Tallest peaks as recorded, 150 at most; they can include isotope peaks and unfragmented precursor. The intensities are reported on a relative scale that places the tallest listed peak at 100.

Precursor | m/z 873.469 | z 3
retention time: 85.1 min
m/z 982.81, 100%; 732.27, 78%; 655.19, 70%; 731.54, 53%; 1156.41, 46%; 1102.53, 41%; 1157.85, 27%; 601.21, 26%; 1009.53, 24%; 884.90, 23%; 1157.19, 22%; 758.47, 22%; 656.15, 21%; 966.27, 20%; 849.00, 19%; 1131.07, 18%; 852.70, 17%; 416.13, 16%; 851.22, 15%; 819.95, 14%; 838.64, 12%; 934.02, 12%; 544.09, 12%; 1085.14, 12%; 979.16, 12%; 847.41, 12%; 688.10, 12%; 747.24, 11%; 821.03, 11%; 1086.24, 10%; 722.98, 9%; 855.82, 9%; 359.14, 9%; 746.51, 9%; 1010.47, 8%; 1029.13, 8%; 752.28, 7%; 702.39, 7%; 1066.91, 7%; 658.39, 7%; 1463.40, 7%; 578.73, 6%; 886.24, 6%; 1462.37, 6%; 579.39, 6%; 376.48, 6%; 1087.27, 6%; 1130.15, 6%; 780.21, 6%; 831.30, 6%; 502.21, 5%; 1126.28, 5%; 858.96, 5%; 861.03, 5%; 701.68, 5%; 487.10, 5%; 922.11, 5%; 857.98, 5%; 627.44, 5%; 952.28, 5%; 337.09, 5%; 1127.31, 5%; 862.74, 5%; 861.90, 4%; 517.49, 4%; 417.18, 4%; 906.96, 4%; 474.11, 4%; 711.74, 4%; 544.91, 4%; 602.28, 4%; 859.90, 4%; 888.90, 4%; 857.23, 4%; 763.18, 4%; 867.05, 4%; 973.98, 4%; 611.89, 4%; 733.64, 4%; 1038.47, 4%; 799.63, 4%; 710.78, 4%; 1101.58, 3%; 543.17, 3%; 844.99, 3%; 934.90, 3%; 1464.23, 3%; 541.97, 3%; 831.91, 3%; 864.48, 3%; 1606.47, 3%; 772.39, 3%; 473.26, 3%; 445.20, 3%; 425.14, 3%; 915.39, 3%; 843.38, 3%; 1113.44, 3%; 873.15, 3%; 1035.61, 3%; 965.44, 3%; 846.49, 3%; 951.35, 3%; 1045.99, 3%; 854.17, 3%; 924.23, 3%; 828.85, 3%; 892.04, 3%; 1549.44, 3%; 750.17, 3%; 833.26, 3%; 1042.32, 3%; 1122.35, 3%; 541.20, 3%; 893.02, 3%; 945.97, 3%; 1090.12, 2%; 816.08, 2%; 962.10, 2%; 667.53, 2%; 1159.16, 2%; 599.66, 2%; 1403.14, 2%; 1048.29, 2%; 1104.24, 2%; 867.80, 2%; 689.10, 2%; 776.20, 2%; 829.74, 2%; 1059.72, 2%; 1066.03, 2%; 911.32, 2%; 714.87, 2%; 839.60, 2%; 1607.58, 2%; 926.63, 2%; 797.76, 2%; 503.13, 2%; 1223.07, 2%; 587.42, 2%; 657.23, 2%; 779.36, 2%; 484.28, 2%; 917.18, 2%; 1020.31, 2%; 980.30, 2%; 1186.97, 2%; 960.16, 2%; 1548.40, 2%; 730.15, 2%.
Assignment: [TMT6plex]-GSAPLPPPPLPPAAFGAYSGGAGPSR (prob. 99%)
Modifications: a TMT 6/10/11-plex tag on the N-terminus
Molecular formula: C118[13C]4H185N30[15N]O33
Share of listed intensity explained: 48%
Cleavages seen: 14 of 25
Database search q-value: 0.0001
Observed mass: 2617.385 Da
Labelled peaks: y3 at 359.14, y4 at 416.13, y5 at 487.10, y6 at 544.09, y7 at 601.21, y8 at 688.10, y9 at 851.22, y11 at 979.16, y12 at 1126.28, y16++ at 732.27, y20++ at 934.02, y21++ at 982.81, b3 at 445.20, b5 at 655.19, b6 at 752.28, b10 at 1156.41, b14++ at 747.24, b16++ at 849.00, b18++ at 966.27, b19++ at 1009.53, b22++ at 1102.53, b23++ at 1131.07, y6 isotope at 544.91, y7 isotope at 602.28, b5 isotope at 656.15, y8 isotope at 689.10, y11 isotope at 980.30, y12 isotope at 1127.31

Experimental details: The origin of the sample is Mus musculus. Digestion enzyme: trypsin. The fragmentation method was CID. Fragment m/z values are accurate only to about 0.5.